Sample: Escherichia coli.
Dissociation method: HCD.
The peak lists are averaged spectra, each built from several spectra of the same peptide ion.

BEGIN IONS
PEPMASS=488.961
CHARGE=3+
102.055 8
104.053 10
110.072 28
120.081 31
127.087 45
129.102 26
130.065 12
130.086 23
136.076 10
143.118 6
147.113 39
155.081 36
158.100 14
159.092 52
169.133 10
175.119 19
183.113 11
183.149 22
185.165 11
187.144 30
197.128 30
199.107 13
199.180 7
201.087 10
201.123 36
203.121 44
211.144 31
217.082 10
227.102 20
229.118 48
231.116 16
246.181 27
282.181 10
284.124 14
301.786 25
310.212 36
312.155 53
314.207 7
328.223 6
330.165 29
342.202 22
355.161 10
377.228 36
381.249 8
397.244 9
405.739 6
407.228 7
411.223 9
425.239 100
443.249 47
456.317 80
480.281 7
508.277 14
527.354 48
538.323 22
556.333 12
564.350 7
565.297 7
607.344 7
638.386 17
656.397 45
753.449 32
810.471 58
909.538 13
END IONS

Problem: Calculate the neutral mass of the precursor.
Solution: The neutral mass is 1463.861 Da, from (m/z − 1.00728) × 3.

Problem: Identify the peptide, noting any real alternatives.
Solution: IDLTIVGPEAPLVK
ID confidence: near certain, 99%

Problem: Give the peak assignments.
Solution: {"102.055": "E immonium", "127.087": "int. GP-CO", "129.102": "y1-H2O", "130.086": "y1-NH3", "147.113": "y1", "155.081": "int. GP", "183.149": "int. PL-CO", "199.107": "int. PE-CO", "201.087": "int. EA", "201.123": "a2", "211.144": "int. PL", "227.102": "int. PE", "229.118": "b2", "246.181": "y2", "282.181": "int. APL", "284.124": "int. GPE", "310.212": "int. PLV", "312.155": "int. DLT-H2O", "314.207": "a3", "328.223": "int. LTI", "330.165": "int. DLT", "342.202": "b3", "355.161": "int. GPEA", "377.228": "y7^2", "381.249": "int. APLV", "405.739": "y8^2", "411.223": "int. EAPL", "425.239": "b4-H2O", "443.249": "b4", "456.317": "y4", "508.277": "int. PEAPL", "527.354": "y5", "538.323": "b5-H2O", "556.333": "b5", "607.344": "int. PEAPLV", "638.386": "y6-H2O", "656.397": "y6", "753.449": "y7", "810.471": "y8", "909.538": "y9"}

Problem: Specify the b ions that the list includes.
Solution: b2, b3, b4 and b5.

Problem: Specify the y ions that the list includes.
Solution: y1, y2, y4, y5, y6, y7, y8 and y9.

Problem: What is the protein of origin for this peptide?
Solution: Phosphoribosylamine--glycine ligase (purD, P15640), residues 65 to 78.